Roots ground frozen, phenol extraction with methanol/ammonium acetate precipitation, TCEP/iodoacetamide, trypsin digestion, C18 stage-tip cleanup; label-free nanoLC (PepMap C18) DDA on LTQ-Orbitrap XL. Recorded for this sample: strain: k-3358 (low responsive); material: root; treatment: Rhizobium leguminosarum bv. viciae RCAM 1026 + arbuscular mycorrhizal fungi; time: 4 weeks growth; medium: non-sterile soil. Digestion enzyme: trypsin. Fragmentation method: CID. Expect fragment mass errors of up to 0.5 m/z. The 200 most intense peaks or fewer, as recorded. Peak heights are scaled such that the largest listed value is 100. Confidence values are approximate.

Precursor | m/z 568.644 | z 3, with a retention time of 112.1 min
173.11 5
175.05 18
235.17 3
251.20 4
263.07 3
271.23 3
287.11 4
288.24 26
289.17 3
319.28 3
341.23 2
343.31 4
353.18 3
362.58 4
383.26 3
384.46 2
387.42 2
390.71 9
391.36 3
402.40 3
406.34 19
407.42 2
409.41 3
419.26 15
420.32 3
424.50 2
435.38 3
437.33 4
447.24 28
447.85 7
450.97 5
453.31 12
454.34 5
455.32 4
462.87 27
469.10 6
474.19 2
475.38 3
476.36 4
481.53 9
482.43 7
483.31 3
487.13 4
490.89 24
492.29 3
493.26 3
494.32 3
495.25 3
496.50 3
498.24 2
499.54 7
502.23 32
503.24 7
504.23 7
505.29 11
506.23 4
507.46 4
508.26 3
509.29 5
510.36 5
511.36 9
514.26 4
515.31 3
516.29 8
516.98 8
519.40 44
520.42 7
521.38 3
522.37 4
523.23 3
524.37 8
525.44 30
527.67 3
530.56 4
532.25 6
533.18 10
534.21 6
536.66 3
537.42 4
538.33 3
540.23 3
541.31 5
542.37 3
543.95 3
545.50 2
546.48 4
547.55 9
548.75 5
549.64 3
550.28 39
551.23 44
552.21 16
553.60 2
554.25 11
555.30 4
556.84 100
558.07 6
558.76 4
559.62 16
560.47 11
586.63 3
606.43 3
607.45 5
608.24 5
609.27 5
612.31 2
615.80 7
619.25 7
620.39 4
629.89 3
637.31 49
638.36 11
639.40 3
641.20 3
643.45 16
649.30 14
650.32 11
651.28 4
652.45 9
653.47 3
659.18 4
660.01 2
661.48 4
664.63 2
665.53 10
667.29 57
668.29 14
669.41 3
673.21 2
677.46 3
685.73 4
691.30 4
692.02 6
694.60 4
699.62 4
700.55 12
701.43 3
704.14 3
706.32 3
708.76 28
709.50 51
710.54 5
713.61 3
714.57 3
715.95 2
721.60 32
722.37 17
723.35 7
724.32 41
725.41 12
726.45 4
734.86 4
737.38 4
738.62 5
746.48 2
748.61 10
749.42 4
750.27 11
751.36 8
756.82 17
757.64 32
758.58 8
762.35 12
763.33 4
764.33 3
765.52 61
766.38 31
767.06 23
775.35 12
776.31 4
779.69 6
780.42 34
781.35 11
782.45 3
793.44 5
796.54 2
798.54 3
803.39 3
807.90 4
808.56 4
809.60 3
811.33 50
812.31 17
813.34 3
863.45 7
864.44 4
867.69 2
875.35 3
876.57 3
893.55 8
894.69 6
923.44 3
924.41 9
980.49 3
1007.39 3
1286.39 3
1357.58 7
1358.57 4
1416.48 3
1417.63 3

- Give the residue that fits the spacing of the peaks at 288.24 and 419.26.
  The spacing of 131.02 matches methionine (M), whose residue mass is 131.04.

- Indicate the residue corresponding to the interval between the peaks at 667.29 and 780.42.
  Gap 113.13: leucine or isoleucine (L/I), residue mass 113.08.

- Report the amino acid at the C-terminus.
  Arginine (R)

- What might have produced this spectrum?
  1. TANPVALLLSSAM(ox)MLR (98%)

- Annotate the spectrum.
  b(2) 173.11; y(1) 175.05; b(3) 287.11; y(2) 288.24; b(8)++ 390.71; y(7)++ 406.34; y(3) 419.26; y(3) M+1 420.32; b(9)++ 447.24; y(8)++ 462.87; b(10)++ 490.89; y(9)++ 519.40; b(11)-H2O++ 525.44; b(6) 554.25; b(6) M+1 555.30; y(5) 637.31; y(5) M+1 638.36; b(13)++ 643.45; b(7)-H2O 649.30; b(7) 667.29; b(7) M+1 668.29; b(14)++ 708.76; y(13)++ 709.50; y(6) 724.32; y(6) M+1 725.41; b(15)++ 765.52; b(8) 780.42; b(8) M+1 781.35; y(7) 811.33; y(7) M+1 812.31; b(9) 893.55; b(9) M+1 894.69; y(8) 924.41; b(10) 980.49

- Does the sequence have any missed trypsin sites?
  No missed sites.

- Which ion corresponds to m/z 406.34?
  The signal at m/z 406.34 corresponds to y(7)++, namely the last 7 residues (SSAMMLR), charge 2+.

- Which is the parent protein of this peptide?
  Isocitrate dehydrogenase (NAD(+)) idh1 (KIW84_043148, A0A9D5ANQ3, Pisum sativum), residues 310 to 325.